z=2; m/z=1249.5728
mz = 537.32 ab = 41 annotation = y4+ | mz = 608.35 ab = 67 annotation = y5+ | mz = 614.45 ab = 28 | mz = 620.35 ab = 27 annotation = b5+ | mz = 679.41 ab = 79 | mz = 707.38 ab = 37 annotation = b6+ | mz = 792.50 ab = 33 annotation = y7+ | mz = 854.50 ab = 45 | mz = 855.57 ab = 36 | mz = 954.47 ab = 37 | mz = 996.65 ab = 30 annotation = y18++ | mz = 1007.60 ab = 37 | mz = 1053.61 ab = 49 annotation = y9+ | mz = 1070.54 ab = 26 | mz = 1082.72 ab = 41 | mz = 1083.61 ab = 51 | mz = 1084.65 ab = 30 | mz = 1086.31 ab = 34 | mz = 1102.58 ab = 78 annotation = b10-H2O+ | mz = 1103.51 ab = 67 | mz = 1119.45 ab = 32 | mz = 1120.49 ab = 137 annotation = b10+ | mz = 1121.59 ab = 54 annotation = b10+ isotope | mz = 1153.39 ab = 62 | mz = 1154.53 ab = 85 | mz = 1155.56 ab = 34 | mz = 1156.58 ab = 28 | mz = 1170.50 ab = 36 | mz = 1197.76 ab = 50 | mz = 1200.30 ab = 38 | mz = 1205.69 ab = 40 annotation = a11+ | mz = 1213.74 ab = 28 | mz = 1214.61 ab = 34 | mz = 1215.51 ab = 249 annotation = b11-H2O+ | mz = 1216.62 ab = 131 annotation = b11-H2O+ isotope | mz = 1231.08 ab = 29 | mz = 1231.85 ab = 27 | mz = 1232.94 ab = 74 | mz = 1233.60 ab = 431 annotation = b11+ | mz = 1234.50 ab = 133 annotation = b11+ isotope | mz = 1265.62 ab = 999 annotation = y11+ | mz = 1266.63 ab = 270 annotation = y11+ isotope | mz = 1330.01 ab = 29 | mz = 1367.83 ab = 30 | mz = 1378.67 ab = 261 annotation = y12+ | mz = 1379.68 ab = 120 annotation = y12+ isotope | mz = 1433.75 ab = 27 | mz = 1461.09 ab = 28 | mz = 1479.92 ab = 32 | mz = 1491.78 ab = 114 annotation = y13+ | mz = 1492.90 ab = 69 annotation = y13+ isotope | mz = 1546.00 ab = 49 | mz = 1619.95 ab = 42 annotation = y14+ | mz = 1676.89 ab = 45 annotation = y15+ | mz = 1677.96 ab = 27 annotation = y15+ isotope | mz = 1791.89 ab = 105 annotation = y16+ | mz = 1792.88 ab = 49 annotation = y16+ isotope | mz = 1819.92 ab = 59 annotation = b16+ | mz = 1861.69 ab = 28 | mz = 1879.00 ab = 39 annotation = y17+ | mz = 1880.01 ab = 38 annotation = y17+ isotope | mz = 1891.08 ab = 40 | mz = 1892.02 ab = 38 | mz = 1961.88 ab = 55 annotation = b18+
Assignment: DDEFLSN(+0.98)GQLLPDNFIAAC(+57.02)TEK
Probability: 95%
Chemical formula: C108H164N26O40S
Calculated mass: 2497.1319 Da
Error: -0.3 ppm
Backbone bonds with an ion: 13 of 21
From protein: S-formylglutathione hydrolase (Esd, Q9R0P3)
Residues: 225-246
Protein's organism: Mus musculus

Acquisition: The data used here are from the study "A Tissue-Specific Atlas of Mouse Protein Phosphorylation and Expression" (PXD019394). Species: Mus musculus. Part of a tissue atlas of mouse protein expression and phosphorylation across nine tissues. These runs hold brain protein expression profiled by GeLC-MS, with 12 gel slices, and testis phosphoproteome profiled by SCX fractionation and IMAC enrichment, with 12 fractions each injected twice. Sample conditions: run type: fraction series; material: brain; extract: whole proteome, in-gel tryptic digest; fraction: 10. Proteins were digested with trypsin. Mass spectrometer: LTQ Orbitrap. Fragmentation method: CID. Fragment m/z values are accurate only to about 0.5.